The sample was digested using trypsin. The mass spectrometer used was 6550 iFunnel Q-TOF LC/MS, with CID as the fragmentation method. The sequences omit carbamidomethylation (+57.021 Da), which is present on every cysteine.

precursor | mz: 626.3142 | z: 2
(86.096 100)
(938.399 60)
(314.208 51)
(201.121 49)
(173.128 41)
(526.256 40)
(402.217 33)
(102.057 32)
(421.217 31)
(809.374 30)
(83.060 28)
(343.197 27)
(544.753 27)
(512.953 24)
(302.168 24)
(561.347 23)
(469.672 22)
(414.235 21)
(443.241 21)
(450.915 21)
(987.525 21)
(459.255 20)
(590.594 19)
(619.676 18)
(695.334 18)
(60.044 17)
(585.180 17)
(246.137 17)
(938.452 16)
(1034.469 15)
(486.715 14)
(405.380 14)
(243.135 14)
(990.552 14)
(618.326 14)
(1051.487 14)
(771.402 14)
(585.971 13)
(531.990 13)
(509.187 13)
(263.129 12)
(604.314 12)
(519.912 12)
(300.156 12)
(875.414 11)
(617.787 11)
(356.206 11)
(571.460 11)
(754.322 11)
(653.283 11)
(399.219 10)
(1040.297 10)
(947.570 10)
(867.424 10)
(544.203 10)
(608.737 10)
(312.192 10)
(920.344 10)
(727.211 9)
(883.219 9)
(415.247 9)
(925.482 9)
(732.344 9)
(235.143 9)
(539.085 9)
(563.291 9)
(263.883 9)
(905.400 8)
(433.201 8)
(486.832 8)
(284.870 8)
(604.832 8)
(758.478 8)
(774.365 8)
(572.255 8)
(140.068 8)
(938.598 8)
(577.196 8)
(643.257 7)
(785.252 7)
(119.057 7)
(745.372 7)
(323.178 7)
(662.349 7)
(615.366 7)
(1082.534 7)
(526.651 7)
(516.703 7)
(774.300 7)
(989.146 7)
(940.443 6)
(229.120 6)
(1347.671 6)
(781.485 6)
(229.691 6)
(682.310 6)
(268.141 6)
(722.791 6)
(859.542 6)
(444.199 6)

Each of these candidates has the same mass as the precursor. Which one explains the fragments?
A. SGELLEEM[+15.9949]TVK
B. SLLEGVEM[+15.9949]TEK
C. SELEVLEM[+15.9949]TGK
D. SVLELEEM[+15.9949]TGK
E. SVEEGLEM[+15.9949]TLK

SLLEGVEM[+15.9949]TEK, choice B. Matched b and y ions: 1 for A, 8 for B, 0 for C, 0 for D and 0 for E.

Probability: 0.85
Fragment ions: 60.04 a1+, 86.10 Imm-L/I, 173.13 a2+, 201.12 b2+, 300.16 internal LEG, 314.21 b3+, 526.26 y9++, 617.79 p-NH3++, 653.28 y5+, 745.37 y7-CH4SO+, 809.37 y7+, 875.41 b8+, 938.40 y8+, 1034.47 y9-NH3+, 1051.49 y9+